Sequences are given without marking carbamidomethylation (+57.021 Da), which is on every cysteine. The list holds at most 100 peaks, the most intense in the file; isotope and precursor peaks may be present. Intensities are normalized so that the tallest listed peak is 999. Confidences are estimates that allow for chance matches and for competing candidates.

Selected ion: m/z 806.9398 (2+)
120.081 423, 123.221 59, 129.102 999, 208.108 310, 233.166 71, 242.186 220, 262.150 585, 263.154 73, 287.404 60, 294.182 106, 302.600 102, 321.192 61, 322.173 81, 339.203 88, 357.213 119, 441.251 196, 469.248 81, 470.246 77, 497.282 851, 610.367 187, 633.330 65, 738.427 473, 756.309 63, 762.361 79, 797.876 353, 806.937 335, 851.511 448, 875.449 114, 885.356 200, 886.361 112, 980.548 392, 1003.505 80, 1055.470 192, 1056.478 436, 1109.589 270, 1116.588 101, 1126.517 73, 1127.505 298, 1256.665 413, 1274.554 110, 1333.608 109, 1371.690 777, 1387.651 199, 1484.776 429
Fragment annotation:
y5	497.282
y6 +I	610.367
y7 +Q	738.427
y8 +I	851.511
y9 +E	980.548
y10 +E	1109.589
y11 +F	1256.665
y12 +D	1371.690
y13 +L	1484.776
b2 +KL	242.186
b3 +D	357.213
b5 +FE	633.330
b6 +E	762.361
b7 +I	875.449
b8 +Q	1003.505
b9 +I	1116.588
b3-H2O	339.203
precursor²⁺	806.937
imm(F)	120.081
Putative peptide: KLDFEEIQIPAGPR
Confidence: confident
PTMs: none; Formula: C73H117N19O22; Intensity explained: 54%; Cleavages seen: 9 of 13; From protein: Energy-dependent translational throttle protein EttA (ettA, A0ACD4B1E5); Order not fixed by the main ion series: P10-R14

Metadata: Organism of origin: Microbacterium sp. Recorded for this sample: strain: Viu2A. Protein digestion was performed with trypsin. The mass spectrometer was Q Exactive HF.